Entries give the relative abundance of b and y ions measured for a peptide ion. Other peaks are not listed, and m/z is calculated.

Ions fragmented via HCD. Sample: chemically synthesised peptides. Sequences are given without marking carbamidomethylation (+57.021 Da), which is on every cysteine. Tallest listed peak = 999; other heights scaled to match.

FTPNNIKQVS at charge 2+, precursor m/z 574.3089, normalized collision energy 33
106.050 = 115 <y1>, 205.118 = 163 <y2>
249.123 = 404 <b2>, 333.177 = 54 <y3>
346.176 = 2 <b3>, 401.725 = 4 <y7²⁺>
408.224 = 5 <b7²⁺>, 450.251 = 999 <y8²⁺>
460.219 = 2 <b4>, 461.272 = 257 <y4>
472.253 = 12 <b8²⁺>, 500.775 = 40 <y9²⁺>
521.788 = 3 <b9²⁺>, 574.262 = 10 <b5>
574.356 = 59 <y5>, 687.346 = 18 <b6>
688.399 = 76 <y6>, 802.442 = 87 <y7>
815.441 = 13 <b7>, 899.495 = 273 <y8>
943.500 = 46 <b8>, 1000.542 = 8 <y9>
1042.568 = 4 <b9>

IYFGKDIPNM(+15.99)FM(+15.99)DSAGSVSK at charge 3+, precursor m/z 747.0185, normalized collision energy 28
147.113 = 185 <y1>, 234.145 = 227 <y2>
277.155 = 657 <b2>, 333.213 = 55 <y3>
420.245 = 45 <y4>, 477.267 = 142 <y5>
548.304 = 133 <y6>, 598.294 = 74 <b10²⁺>
635.336 = 240 <y7>, 701.802 = 552 <y13²⁺>
724.366 = 323 <b6>, 750.363 = 455 <y8>
837.451 = 512 <b7>, 897.398 = 349 <y9>
908.416 = 229 <y17²⁺>, 981.950 = 999 <y18²⁺>
1044.467 = 267 <y10>, 1048.546 = 140 <b9>
1063.482 = 329 <y19²⁺>, 1195.582 = 56 <b10>
1402.598 = 221 <y13>

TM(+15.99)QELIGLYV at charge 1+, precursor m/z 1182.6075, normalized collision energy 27
249.090 = 123 <b2>, 281.150 = 75 <y2>
377.149 = 228 <b3>, 506.192 = 537 <b4>
619.276 = 999 <b5>, 732.360 = 321 <b6>
789.381 = 564 <b7>, 902.465 = 529 <b8>

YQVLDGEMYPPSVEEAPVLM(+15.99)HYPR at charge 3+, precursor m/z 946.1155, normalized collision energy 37
175.119 = 61 <y1>, 272.172 = 113 <y2>
292.129 = 999 <b2>, 391.198 = 218 <b3>
435.235 = 71 <y3>, 514.771 = 51 <y8²⁺>
550.289 = 21 <y9²⁺>, 572.294 = 102 <y4>
719.329 = 35 <y5>, 772.382 = 21 <y13²⁺>
820.909 = 73 <y14²⁺>, 832.413 = 28 <y6>
869.435 = 347 <y15²⁺>, 1028.535 = 206 <y8>
1099.572 = 83 <y9>, 1228.614 = 49 <y10>
1357.657 = 60 <y11>, 1543.757 = 18 <y13>
1640.810 = 60 <y14>, 1737.863 = 66 <y15>

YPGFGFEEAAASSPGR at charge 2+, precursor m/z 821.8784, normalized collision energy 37
175.119 = 162 <y1>, 232.140 = 23 <y2>
261.123 = 256 <b2>, 318.145 = 393 <b3>
329.193 = 349 <y3>, 416.225 = 220 <y4>
465.213 = 40 <b4>, 503.257 = 278 <y5>
522.235 = 31 <b5>, 574.294 = 386 <y6>
645.331 = 515 <y7>, 669.303 = 16 <b6>
716.369 = 744 <y8>, 740.347 = 219 <y15²⁺>
798.346 = 18 <b7>, 845.411 = 679 <y9>
927.388 = 20 <b8>, 974.454 = 674 <y10>
998.425 = 11 <b9>, 1069.463 = 9 <b10>
1121.522 = 377 <y11>, 1178.544 = 999 <y12>
1325.612 = 263 <y13>, 1382.634 = 713 <y14>
1479.686 = 74 <y15>

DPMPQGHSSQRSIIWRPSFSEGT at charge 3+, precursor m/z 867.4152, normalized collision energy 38
120.066 = 602 <y1>, 213.087 = 985 <b2>
724.315 = 145 <y7>, 875.947 = 184 <y15²⁺>
919.463 = 228 <y16²⁺>, 987.993 = 191 <y17²⁺>
1016.503 = 483 <y18²⁺>, 1080.533 = 247 <y19²⁺>
1129.059 = 999 <y20²⁺>, 1194.579 = 139 <y21²⁺>

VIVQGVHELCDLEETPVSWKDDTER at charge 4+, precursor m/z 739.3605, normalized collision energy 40
175.119 = 546 <y1>, 213.160 = 999 <b2>
304.162 = 70 <y2>, 312.228 = 76 <b3>
382.183 = 86 <y6²⁺>, 405.209 = 723 <y3>
475.222 = 48 <y7²⁺>, 497.308 = 32 <b5>
518.738 = 268 <y8²⁺>, 520.236 = 590 <y4>
568.273 = 87 <y9²⁺>, 616.799 = 493 <y10²⁺>
625.814 = 37 <b11²⁺>, 635.263 = 496 <y5>
667.323 = 132 <y11²⁺>, 731.844 = 36 <y12²⁺>
763.358 = 541 <y6>, 796.365 = 53 <y13²⁺>
949.437 = 406 <y7>, 1036.469 = 900 <y8>
1135.538 = 233 <y9>, 1232.591 = 929 <y10>
1250.620 = 74 <b11>, 1333.638 = 100 <y11>
1462.681 = 86 <y12>

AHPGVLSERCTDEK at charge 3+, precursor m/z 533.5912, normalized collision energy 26
147.113 = 15 <y1>, 209.103 = 350 <b2>
276.155 = 75 <y2>, 306.156 = 2 <b3>
391.182 = 2 <y3>, 462.246 = 1 <b5>
492.230 = 2 <y4>, 569.264 = 4 <y9²⁺>
618.798 = 6 <y10²⁺>, 647.309 = 24 <y11²⁺>
652.261 = 2 <y5>, 662.309 = 66 <b12²⁺>
695.835 = 999 <y12²⁺>, 726.830 = 10 <b13²⁺>
808.362 = 4 <y6>, 937.404 = 2 <y7>
1024.436 = 8 <y8>, 1137.521 = 6 <y9>

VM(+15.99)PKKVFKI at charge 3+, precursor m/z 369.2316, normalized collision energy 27
132.102 = 119 <y1>, 247.111 = 175 <b2>
253.670 = 12 <y4²⁺>, 260.197 = 181 <y2>
300.681 = 13 <b5²⁺>, 317.718 = 30 <y5²⁺>
381.765 = 73 <y6²⁺>, 407.265 = 173 <y3>
430.292 = 999 <y7²⁺>, 487.796 = 31 <b8²⁺>
503.810 = 405 <y8²⁺>, 506.334 = 90 <y4>
634.429 = 240 <y5>, 762.524 = 138 <y6>
859.576 = 22 <y7>

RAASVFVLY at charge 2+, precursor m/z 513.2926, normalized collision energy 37
182.081 = 369 <y1>, 228.146 = 3 <b2>
243.145 = 3 <b5²⁺>, 295.165 = 173 <y2>
299.183 = 3 <b3>, 316.679 = 12 <b6²⁺>
366.214 = 4 <b7²⁺>, 386.215 = 24 <b4>
394.234 = 1 <y3>, 485.283 = 316 <b5>
632.352 = 999 <b6>, 731.420 = 719 <b7>
844.504 = 102 <b8>

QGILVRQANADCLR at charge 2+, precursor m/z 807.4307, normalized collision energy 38
175.119 = 588 <y1>, 186.087 = 364 <b2>
288.203 = 81 <y2>, 299.171 = 598 <b3>
398.245 = 33 <b7²⁺>, 412.255 = 83 <b4>
448.234 = 999 <y3>, 511.324 = 32 <b5>
552.272 = 32 <y9²⁺>, 563.261 = 92 <y4>
601.807 = 62 <y10²⁺>, 634.298 = 73 <y5>
667.425 = 100 <b6>, 743.401 = 45 <y13²⁺>
748.341 = 141 <y6>, 819.378 = 257 <y7>
866.521 = 53 <b8>, 947.436 = 381 <y8>
980.564 = 97 <b9>, 1051.601 = 81 <b10>
1166.628 = 932 <b11>, 1326.658 = 98 <b12>
1439.742 = 60 <b13>

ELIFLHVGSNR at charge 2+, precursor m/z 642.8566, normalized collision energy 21
175.119 = 113 <y1>, 243.134 = 373 <b2>
289.162 = 128 <y2>, 356.218 = 272 <b3>
376.194 = 85 <y3>, 433.215 = 493 <y4>
465.251 = 379 <y8²⁺>, 498.779 = 93 <b9²⁺>
503.286 = 283 <b4>, 521.793 = 634 <y9²⁺>
532.284 = 318 <y5>, 578.335 = 262 <y10²⁺>
616.370 = 211 <b5>, 669.343 = 999 <y6>
753.429 = 155 <b6>, 782.427 = 286 <y7>
852.498 = 319 <b7>, 909.519 = 104 <b8>
929.495 = 646 <y8>

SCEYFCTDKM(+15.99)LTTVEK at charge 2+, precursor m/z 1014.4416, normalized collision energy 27
147.113 = 551 <y1>, 248.070 = 527 <b2>
276.155 = 743 <y2>, 377.113 = 999 <b3>
476.271 = 608 <y4>, 540.176 = 570 <b4>
577.319 = 619 <y5>, 687.244 = 654 <b5>
744.857 = 564 <y12²⁺>, 826.389 = 382 <y13²⁺>
965.534 = 415 <y8>, 1080.561 = 501 <y9>
1488.707 = 654 <y12>